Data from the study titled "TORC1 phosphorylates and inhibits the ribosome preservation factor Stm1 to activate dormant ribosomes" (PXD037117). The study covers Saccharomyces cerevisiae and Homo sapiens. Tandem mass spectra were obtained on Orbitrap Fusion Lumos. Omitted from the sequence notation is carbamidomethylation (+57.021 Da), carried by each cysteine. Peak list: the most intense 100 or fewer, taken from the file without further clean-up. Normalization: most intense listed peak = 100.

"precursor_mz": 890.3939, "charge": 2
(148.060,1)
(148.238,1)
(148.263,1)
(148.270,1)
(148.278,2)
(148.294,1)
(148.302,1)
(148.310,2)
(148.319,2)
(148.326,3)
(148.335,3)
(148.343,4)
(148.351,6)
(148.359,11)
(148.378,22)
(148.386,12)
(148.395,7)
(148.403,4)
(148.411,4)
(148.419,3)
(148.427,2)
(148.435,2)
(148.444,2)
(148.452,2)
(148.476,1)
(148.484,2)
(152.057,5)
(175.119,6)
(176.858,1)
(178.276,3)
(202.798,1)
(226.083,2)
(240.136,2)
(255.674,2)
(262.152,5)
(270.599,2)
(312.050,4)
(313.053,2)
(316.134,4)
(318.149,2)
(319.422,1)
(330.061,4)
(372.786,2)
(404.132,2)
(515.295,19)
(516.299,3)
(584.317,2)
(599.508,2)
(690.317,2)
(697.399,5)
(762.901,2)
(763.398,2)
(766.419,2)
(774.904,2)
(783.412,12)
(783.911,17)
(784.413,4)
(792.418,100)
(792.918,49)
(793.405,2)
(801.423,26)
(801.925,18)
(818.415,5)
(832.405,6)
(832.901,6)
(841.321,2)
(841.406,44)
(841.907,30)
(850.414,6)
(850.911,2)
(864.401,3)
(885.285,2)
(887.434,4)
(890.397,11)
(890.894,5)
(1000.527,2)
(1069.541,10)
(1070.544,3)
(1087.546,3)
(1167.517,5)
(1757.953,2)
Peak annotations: nothing assigned
Proposed sequence: none found